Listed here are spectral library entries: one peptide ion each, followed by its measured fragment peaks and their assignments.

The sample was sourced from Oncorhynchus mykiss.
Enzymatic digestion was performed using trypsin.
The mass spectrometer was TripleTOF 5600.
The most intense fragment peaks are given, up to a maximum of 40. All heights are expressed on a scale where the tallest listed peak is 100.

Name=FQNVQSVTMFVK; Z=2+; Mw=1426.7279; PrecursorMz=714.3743
# MZ  intensity (%)  Ion
215.135  14
217.078  14
219.145  14
228.133  19
251.105  14
276.131  43  b2
280.131  24
284.131  14
297.155  14
357.215  10
374.177  15
387.170  14
390.184  28  b3
435.216  14
469.225  19
522.260  15
524.300  20  y4
562.194  14
582.287  14
611.314  19
614.271  14
625.328  24  y5
629.280  16
699.420  14
716.216  19
724.377  14
728.393  14
751.372  14
811.427  41  y7
857.399  14
905.425  11
916.457  14
920.480  10
922.487  19  y8-NH3
939.506  38  y8
949.485  14
1048.509  14
1120.547  19
1135.601  24  y10-NH3
1152.624  100  y10
Confidence in the match: very high, 99%

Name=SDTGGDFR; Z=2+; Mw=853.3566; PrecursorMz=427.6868
# MZ  intensity (%)  Ion
203.067  23  b2
211.119  8
230.122  12
235.104  8
239.115  8
244.130  8
258.135  8
288.195  8
304.108  12
312.174  16
317.660  16
322.186  67  y2
326.662  12  y6++
391.820  16
418.696  35
494.236  20  y4
546.774  12
551.259  59  y5
552.242  16
582.377  12
592.295  20
612.316  12
630.357  12
642.400  16
652.304  69  y6
668.284  8
679.363  8
684.348  8
690.348  8
712.356  8
749.321  12  y7-H2O
752.328  8
767.354  12
854.472  100
1020.538  4
1180.514  4
1237.614  4
Confidence in the match: very high, 98%

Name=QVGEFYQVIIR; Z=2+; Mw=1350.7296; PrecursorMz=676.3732
# MZ  intensity (%)  Ion
200.136  15  a2
210.126  4  b2-H2O
211.109  12  b2-NH3
214.121  4
228.129  10
250.124  6
277.125  4
285.151  7  b3
288.125  6
292.126  10  int(YQ)
334.137  4  int(GEF)
357.190  4
382.214  4
391.201  8
396.195  7  b4-H2O
397.167  6  b4-NH3
401.284  15  y3
439.208  9
496.194  4
500.355  18  y4
504.197  4
511.201  4
526.216  4
539.265  4
544.245  6  b5-NH3
628.409  16  y5
629.428  4
658.370  4
667.372  28  precursor-H2O++
668.327  4
679.314  4
702.377  4
791.482  44  y6
792.462  6
934.441  10  b8-NH3
938.550  47  y7
1067.601  6  y8
1080.507  9
1124.621  100  y9
1223.665  12  y10
Confidence in the match: very high, 99%